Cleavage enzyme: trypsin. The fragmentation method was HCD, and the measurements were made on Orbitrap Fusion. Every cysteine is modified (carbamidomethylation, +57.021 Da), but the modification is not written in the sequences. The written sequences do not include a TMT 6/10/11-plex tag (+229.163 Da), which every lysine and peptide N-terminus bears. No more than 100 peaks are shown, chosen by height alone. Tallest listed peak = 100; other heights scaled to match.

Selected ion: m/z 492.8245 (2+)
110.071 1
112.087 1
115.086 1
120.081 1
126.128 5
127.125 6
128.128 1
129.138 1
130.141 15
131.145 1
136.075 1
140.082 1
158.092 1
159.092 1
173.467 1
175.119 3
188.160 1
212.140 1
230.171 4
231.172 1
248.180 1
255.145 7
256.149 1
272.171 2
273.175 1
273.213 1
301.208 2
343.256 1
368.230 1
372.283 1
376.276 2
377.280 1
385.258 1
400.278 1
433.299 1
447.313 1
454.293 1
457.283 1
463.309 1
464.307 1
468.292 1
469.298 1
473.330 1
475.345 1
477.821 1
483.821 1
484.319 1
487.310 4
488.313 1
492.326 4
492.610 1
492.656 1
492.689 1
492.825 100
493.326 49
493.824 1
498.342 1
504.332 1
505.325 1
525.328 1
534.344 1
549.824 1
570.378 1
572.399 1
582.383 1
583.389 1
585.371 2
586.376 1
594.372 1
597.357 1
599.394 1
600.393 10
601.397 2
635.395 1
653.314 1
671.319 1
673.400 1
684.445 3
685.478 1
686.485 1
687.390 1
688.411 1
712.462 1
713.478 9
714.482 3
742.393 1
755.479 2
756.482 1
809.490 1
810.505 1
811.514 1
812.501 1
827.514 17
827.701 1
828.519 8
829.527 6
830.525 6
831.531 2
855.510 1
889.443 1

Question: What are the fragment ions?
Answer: immonium R-NH3 at 112.087 | tag reporter at 126.128 | tag reporter at 127.125 | tag reporter at 128.128 | tag reporter at 129.138 | tag reporter at 130.141 | tag reporter at 131.145 | y1-NH3 at 158.092 | y1 at 175.119 | cleaved tag at 230.171 | cleaved tag M+1 at 231.172 | y2-NH3 at 255.145 | y2-NH3 M+1 at 256.149 | y2 at 272.171 | y2 M+1 at 273.175 | a1 at 273.213 | b1 at 301.208 | y3-NH3 at 368.230 | a2 at 372.283 | y3 at 385.258 | b2 at 400.278 | b3-H2O at 469.298 | p-H2O(2+) at 483.821 | p-H2O(2+) M+1 at 484.319 | b3 at 487.310 | b3 M+1 at 488.313 | p(2+) at 492.825 | p(2+) M+1 at 493.326 | p(2+) M+2 at 493.824 | y4 at 498.342 | a4 at 572.399 | b4-H2O at 582.383 | b4-H2O M+1 at 583.389 | y5 at 585.371 | y5 M+1 at 586.376 | b4 at 600.393 | b4 M+1 at 601.397 | y6 at 684.445 | a5 at 685.478 | a5 M+1 at 686.485 | b5 at 713.478 | b5 M+1 at 714.482

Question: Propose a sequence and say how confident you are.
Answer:
#1 AVSLLPR, firm, 99%